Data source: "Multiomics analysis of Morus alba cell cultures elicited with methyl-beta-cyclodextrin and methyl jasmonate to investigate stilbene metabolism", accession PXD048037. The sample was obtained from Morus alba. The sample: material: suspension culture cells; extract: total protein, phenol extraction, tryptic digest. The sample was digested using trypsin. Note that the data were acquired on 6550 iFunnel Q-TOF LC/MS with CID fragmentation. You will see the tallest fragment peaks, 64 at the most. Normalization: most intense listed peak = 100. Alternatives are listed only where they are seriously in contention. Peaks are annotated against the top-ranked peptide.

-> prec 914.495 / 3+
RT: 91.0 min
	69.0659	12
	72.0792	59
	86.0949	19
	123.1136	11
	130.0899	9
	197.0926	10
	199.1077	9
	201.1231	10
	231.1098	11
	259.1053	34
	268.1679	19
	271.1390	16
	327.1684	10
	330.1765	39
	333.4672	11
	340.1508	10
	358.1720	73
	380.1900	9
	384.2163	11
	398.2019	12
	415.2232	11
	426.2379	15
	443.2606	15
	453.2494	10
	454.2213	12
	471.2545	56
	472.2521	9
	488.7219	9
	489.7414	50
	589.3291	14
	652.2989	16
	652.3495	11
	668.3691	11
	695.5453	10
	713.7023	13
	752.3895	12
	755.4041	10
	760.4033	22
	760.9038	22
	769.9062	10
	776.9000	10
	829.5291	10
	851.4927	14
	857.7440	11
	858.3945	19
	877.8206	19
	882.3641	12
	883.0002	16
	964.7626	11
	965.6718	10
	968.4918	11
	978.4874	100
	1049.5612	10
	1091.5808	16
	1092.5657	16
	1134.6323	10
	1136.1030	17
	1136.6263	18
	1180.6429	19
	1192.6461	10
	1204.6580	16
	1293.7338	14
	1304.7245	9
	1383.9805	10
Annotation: 589.3291 y6; 752.3895 y7; 978.4874 y9; 489.7414 y9(2+); 1091.5808 y10; 1204.6580 y11; 1136.1030 y21(2+); 1192.6461 y22(2+); 259.1053 b3; 358.1720 b4; 471.2545 b5; 851.4927 b9; 453.2494 b5-18; 454.2213 b5-17; 1134.6323 b11-17; 760.4033 b15-18(2+); 760.9038 b15-17(2+); 231.1098 a3; 330.1765 a4; 443.2606 a5; 201.1231 TV internal; 271.1390 GNV internal; 72.0792 imm V; 86.0949 imm L/I
Best candidate: SGNVLPVALK[+43.0058]EGETVLLPEYGGTQVK, 0.40
Observed mass: 2740.463 Da